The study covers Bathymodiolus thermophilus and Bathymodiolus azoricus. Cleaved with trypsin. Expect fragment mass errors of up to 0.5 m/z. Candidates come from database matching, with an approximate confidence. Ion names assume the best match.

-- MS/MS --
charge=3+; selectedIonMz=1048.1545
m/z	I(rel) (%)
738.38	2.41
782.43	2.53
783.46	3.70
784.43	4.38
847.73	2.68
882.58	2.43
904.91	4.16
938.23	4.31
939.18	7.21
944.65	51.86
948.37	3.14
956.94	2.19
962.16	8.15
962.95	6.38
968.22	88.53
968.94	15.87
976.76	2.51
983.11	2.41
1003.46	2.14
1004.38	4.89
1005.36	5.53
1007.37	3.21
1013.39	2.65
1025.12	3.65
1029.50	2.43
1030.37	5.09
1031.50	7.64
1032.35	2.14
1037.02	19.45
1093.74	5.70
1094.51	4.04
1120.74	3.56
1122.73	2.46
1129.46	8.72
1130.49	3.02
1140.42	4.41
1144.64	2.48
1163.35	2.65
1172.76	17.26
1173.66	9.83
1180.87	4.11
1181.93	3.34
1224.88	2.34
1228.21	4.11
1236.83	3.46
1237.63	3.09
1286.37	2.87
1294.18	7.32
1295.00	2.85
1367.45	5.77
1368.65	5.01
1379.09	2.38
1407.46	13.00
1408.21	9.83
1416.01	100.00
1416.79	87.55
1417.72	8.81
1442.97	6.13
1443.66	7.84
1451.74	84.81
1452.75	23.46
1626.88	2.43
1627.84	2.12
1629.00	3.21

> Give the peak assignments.
1416.01	y25++
968.22	y26+++
1172.76	y21++
1407.46	y25-NH3++
1129.46	y20++
962.16	y26-H2O+++ or y26-NH3+++
1443.66	y13
1093.74	y19++
783.46	y7
1144.64	y10
1029.50	y9

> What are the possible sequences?
IQAPFNQSAYQSNHLNGQDFVSSFGEEK
Confidence in the match: 99%

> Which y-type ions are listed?
y7, y9, y10, y13, y19, y20, y21, y25 and y26.

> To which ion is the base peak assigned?
m/z 1416.01 is identified as y25++, representing the last 25 residues (PFNQSAYQSNHLNGQDFVSSFGEEK), charge 2+.

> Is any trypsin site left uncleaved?
The peptide contains none.